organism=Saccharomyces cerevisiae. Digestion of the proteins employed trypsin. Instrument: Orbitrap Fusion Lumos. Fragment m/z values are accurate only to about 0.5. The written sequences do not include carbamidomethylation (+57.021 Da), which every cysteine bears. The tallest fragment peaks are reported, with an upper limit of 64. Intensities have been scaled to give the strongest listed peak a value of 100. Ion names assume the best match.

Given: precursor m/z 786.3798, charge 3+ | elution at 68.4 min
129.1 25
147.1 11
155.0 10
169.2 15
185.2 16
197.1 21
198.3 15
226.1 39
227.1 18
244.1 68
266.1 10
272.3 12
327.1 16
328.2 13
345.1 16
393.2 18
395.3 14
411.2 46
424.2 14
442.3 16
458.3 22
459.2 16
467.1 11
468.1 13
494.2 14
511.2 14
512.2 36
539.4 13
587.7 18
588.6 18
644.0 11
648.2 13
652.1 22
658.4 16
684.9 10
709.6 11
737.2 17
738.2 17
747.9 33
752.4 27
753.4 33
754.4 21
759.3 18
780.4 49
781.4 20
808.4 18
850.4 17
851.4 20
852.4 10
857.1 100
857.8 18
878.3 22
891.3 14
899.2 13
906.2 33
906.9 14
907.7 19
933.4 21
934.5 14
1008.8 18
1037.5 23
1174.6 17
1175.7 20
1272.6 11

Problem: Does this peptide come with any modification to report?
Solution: Yes. The peptide carries the following: phosphorylation on S18.

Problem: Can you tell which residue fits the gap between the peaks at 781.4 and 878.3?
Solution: Subtraction gives 96.9, which matches the residue mass of proline (P) (97.1).

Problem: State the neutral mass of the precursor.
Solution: 2356.118 Da, obtained as 3 × (m/z − 1.00728).

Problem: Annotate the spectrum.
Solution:
- y15-H3PO4^2 or y14^2, 857.1
- b2 or y2, 244.1
- y3, 411.2
- y2-H2O or b2-H2O, 226.1
- y15^2, 906.2
- prec-H3PO4^3, 753.4
- y1-H2O, 129.1
- y9-H3PO4, 1037.5
- y11-H3PO4^2, 652.1
- y7, 878.3
- y6, 781.4
- y18-H3PO4^2 or b18-H3PO4^2, 1008.8
- y13^2 or y14-H3PO4^2, 808.4
- y10-H3PO4, 1174.6
- b3-H2O or y5^2, 327.1
- b3, 345.1
- y1, 147.1
- y10, 1272.6

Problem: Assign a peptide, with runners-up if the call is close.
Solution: QDTTTPVVDKHEQPQIES(ph)PK
Match confidence: 0.99